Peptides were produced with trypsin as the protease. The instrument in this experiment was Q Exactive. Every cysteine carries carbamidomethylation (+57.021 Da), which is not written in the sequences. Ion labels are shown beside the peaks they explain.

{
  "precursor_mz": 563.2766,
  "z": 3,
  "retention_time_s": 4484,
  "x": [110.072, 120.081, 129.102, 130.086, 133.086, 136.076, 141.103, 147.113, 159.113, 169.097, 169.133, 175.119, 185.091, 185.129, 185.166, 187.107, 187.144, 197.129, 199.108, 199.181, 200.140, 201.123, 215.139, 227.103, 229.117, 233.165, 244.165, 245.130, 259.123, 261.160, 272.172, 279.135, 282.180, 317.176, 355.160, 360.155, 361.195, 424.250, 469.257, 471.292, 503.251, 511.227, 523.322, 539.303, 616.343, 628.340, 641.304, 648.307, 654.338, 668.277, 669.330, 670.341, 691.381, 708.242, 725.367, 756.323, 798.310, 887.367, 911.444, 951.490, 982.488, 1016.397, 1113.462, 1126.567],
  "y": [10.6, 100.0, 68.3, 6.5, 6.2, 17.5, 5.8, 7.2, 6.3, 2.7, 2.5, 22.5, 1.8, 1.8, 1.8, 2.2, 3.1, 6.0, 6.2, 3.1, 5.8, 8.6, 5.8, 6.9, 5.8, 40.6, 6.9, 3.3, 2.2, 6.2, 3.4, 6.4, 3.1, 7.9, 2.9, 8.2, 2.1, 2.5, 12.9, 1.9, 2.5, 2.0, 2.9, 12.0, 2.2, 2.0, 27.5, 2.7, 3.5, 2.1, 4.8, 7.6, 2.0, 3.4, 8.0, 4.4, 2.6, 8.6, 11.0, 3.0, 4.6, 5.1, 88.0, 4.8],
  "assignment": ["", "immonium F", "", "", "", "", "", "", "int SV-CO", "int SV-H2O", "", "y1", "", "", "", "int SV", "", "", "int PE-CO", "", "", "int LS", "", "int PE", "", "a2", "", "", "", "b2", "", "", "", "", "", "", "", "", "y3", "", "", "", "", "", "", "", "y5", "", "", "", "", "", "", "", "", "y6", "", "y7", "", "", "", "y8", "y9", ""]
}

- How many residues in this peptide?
  Peptide length = 14 residues.

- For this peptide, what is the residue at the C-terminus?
  R, arginine.

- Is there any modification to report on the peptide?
  No.

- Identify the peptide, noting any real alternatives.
  FLSVKPEMDGDFFR
Estimated confidence: 0.99

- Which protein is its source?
  Circadian clock-controlled protein (LOC409602, A0A7M7R6C9), residues 100 to 113.

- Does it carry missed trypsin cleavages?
  There are none.

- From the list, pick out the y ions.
  y1, y3, y5, y6, y7, y8 and y9.